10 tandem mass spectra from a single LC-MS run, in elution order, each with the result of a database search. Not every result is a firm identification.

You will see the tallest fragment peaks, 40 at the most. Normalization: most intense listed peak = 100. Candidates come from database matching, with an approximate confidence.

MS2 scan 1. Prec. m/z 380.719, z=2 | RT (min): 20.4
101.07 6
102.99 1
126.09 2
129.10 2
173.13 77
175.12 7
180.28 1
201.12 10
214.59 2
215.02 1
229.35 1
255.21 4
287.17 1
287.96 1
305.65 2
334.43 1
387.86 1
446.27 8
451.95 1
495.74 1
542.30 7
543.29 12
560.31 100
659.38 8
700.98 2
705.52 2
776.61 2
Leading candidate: TVNLASR
Est. probability: 35%
Also possible: TVNIASR (35%); SINTAVR (10%)
Annotation, assuming the first:
y5 560.31
a2 173.13
y5-NH3 543.29
b2 201.12
y6 659.38
y4 446.27
y1 175.12
y5-H2O 542.30
a3 287.17

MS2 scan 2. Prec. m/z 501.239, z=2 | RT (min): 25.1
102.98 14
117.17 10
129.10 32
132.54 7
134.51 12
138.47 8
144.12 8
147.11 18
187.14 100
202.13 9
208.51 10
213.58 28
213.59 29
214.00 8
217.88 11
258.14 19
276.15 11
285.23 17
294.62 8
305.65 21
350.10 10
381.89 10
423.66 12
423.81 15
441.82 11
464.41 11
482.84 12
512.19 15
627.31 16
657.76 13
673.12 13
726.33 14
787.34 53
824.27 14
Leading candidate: TIC[Carbamidomethyl]HVDEK
Est. probability: 80%
Annotation:
a2 187.14
y6 787.34
y1-H2O 129.10
y5-NH3(2+) 305.65
y2-H2O 258.14
y1 147.11
y5 627.31
internal C[Carbamidomethyl]HVD 512.19
b6 726.33
y2 276.15

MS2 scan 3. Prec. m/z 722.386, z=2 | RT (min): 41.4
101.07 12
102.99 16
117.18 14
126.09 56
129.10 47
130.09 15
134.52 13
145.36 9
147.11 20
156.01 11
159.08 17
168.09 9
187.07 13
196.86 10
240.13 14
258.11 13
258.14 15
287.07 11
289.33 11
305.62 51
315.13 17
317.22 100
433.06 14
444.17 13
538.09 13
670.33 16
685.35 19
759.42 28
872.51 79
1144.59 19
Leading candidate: DAQEKLELAEK[Acetyl]K
Est. probability: 98%
Elemental formula: C62H106N16O23
Calculated monoisotopic mass: 1442.7617 Da
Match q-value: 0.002
Annotation:
y2 317.22
y7 872.51
Imm-K(ac)-NH3 126.09
y1-H2O 129.10
y6 759.42
y1 147.11
b6 685.35
b3 315.13
a2 159.08
y1-NH3 130.09
internal EK 258.14
internal EK-H2O 240.13
b2 187.07
internal QE 258.11
b4 444.17
Imm-Q 101.07

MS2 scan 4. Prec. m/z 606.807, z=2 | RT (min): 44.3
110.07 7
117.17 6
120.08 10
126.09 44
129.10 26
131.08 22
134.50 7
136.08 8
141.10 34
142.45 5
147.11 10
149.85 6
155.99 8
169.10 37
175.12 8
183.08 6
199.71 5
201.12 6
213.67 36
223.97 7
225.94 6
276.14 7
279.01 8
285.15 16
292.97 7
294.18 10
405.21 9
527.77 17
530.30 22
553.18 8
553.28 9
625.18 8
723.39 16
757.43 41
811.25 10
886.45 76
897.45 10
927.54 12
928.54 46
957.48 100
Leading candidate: SAPAYK[Acetyl]MQFK
Est. probability: 99%
Elemental formula: C56H85N13O15S
Calculated monoisotopic mass: 1211.6009 Da
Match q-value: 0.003
Annotation:
y7 957.48
y6 886.45
Imm-K(ac)-NH3 126.09
y1-H2O 129.10
a2 131.08
y8(2+) 527.77
y5 723.39
y2 294.18
Imm-F 120.08
y1 147.11
y4 553.28
y3-NH3 405.21
Imm-Y 136.08

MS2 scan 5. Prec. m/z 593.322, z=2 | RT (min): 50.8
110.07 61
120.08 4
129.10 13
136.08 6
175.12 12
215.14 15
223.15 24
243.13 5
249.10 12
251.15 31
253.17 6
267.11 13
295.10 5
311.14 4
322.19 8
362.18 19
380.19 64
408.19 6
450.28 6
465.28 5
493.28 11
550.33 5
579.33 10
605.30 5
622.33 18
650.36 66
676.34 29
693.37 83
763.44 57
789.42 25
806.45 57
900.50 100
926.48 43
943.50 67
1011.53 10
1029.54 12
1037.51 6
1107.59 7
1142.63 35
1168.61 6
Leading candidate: LEHPSATKFR
Est. probability: 80%
Annotation:
y8 943.50
b3 380.19
Imm-H 110.07
y7 806.45
y8-NH3 926.48
y7-NH3 789.42
b3-H2O 362.18
a2 215.14
internal EH 267.11
y1 175.12
internal EH-H2O 249.10
y2 322.19
y3 450.28
b2 243.13
Imm-F 120.08

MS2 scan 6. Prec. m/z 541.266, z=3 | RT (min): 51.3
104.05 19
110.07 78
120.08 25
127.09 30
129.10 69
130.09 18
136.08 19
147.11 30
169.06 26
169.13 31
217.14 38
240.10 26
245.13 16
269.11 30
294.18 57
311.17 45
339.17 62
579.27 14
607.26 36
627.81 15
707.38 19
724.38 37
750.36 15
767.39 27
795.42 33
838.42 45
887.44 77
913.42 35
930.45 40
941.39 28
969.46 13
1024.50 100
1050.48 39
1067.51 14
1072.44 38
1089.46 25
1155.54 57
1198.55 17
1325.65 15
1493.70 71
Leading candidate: unassigned

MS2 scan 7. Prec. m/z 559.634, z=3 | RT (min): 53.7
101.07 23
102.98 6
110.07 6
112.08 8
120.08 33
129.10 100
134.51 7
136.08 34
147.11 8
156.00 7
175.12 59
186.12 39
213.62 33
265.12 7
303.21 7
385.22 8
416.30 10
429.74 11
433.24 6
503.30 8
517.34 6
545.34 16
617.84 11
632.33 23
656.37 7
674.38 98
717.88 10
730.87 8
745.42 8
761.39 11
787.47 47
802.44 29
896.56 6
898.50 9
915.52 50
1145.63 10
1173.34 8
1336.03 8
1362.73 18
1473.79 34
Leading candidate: unassigned

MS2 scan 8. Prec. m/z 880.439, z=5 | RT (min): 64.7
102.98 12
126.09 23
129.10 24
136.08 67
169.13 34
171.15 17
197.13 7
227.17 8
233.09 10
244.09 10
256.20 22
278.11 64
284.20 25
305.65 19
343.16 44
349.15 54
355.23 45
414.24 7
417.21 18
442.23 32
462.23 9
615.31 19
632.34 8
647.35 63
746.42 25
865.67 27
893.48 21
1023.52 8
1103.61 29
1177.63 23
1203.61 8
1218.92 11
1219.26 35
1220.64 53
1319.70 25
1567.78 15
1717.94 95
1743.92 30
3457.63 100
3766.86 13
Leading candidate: no peptide assigned

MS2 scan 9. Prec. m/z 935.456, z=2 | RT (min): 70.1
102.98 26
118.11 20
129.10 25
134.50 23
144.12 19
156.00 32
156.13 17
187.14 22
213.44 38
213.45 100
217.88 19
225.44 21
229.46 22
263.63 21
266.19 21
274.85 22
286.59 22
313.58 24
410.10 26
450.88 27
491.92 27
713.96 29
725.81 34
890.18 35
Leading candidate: unknown

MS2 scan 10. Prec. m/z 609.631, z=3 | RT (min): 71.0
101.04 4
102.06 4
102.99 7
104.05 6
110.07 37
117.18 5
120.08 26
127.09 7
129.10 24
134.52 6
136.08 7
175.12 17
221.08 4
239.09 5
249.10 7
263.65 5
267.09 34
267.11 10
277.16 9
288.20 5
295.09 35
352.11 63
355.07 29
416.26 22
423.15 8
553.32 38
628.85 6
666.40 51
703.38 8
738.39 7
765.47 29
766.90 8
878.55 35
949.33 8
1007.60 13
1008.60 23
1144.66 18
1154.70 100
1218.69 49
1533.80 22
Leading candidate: no peptide assigned

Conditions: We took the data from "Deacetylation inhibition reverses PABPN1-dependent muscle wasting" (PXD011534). Sampled organism(s): Mus musculus. Conditions of this sample: genotype: PABPN1 knockdown (shRNA); extract: acetyl-lysine peptide enrichment. Cleaved with trypsin. The experiment used Q Exactive as its mass spectrometer.